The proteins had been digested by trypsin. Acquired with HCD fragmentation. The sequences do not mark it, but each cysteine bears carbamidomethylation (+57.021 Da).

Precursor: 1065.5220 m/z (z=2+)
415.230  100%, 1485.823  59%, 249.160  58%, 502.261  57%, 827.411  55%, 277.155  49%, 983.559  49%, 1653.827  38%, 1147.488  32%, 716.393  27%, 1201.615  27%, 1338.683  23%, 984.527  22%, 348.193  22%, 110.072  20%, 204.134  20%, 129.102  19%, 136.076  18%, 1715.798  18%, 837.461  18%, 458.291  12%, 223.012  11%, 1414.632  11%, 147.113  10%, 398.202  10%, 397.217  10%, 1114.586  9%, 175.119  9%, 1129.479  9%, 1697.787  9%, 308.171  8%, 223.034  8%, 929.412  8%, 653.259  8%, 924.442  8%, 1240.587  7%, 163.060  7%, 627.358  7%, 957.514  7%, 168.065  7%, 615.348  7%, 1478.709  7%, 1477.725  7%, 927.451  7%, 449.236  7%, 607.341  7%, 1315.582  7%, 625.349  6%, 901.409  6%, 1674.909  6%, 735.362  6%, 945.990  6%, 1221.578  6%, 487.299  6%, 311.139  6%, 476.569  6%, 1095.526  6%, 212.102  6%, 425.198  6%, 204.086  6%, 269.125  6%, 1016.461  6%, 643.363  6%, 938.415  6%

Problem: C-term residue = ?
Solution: K (lysine).

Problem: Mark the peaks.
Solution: y1 = 147.113 | y2 = 204.134 | y4 = 415.230 | y5 = 502.261 | y6 = 615.348 | y7 = 716.393 | y10 = 983.559 | y11 = 1114.586 | y12 = 1201.615 | y13 = 1338.683 | y14++ = 735.362 | y16 = 1653.827 | y16++ = 827.411 | y18++ = 927.451 | b2 = 277.155 | b3 = 348.193 | b8 = 929.412 | b9 = 1016.461 | b10 = 1147.488 | b12 = 1315.582 | b13 = 1414.632 | b16 = 1715.798 | y1-H2O = 129.102 | y4-H2O = 397.217 | y4-NH3 = 398.202 | b10-H2O = 1129.479 | b16-H2O = 1697.787 | a2 = 249.160 | PN internal = 212.102 | PNG internal = 269.125 | imm. H = 110.072 | imm. Y = 136.076

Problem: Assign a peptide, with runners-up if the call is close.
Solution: YIAEPSMHSMPAVTLSPNGK
Chance of being right: 0.99

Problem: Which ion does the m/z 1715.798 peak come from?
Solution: The ion observed at m/z 1715.798 is b16. It represents the first 16 residues (YIAEPSMHSMPAVTLS), charge 1+.

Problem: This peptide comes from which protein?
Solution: Pre-mRNA-processing factor 17 (CDC40, O60508), residues 455 to 474.

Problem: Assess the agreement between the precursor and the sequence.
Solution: Theoretical m/z 1065.5215; mass error +0.4 ppm.

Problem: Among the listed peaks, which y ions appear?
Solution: y1, y2, y4, y5, y6, y7, y10, y11, y12, y13, y14, y16 and y18.